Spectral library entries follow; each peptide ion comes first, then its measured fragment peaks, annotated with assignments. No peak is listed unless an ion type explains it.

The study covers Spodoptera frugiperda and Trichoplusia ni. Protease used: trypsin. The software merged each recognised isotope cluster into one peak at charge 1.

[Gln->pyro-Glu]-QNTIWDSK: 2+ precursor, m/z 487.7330
129.1021	23	y1-H2O
147.1125	23	y1
159.0916	7	Imm-W
226.0813	6	b2
234.1451	65	y2
299.1377	8	a3
309.1205	9	b3-H2O
327.1301	25	b3
349.1725	26	y3
535.2503	100	y4
Confidence in the match: 0.99

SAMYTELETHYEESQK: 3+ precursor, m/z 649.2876
129.1026	10	y1-H2O
130.0864	5	y1-NH3
131.0817	43	a2
136.0760	16	Imm-Y
147.1132	11	y1
159.0768	29	b2
203.1026	6	int TE-CO
231.0973	17	int TE
237.1237	7	y4-H2O^2+
243.1346	6	int EL
247.1081	7	int YT-H2O
265.1183	7	int YT
267.1166	34	int MY-CO
290.1174	14	b3
295.1122	7	int MY
344.1825	8	int TEL
362.2043	16	y3
376.1509	9	int YTE-H2O
394.1614	6	int YTE
396.1594	5	int MYT
491.2477	10	y4
566.7506	4	y9-H2O^2+
620.2899	12	y5
783.3538	33	y6
902.3979	8	y7-H2O
920.4124	22	y7
921.4044	8	y15-NH3^2+
1003.4421	6	y8-H2O
1004.4323	5	y8-NH3
1021.4601	56	y8
1132.4937	14	y9-H2O
1150.5013	37	y9
1263.5879	61	y10
1374.6208	21	y11-H2O
1392.6294	18	y11
1475.6648	18	y12-H2O
1493.6781	100	y12
1638.7328	21	y13-H2O
1656.7430	75	y13
1769.7577	7	y14-H2O
1787.7775	31	y14
Confidence in the match: 0.99

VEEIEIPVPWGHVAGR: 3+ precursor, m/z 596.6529
169.1338	7	int PV-CO
197.1289	6	int PV
201.1235	11	a2
211.1446	2	int IP
215.1393	7	int EI-CO
225.1231	2	int EI-H2O
229.1185	15	b2
243.1342	8	int EI
256.1445	2	int PW-CO
259.0931	3	int EE
284.1397	2	int PW
303.1786	2	y3
354.1659	4	int EEI-H2O
358.1609	10	b3
372.1766	8	int EEI
402.2477	1	y4
471.2454	1	b4
501.2185	2	int EEIE
600.2859	2	b5
782.4042	8	y7
862.4362	1	y8-NH3
879.4589	100	y8
978.5248	6	y9
1075.5808	52	y10
1188.6672	6	y11
1317.7045	1	y12
Confidence in the match: 0.99

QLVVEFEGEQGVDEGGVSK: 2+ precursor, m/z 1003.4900
147.1135	20	y1
214.1548	98	a2
225.1218	19	b2-NH3
242.1497	87	b2
323.2071	18	b3-H2O
324.1961	29	b3-NH3
341.2192	100	b3
390.2364	25	y4
423.2598	22	b4-NH3
447.2570	27	y5
576.3017	30	y6
691.3245	66	y7
847.4193	28	y9
1161.5491	72	y12
1290.5692	33	y13
1437.6667	73	y14
1566.6838	31	y15
1665.7531	81	y16
Confidence in the match: 0.99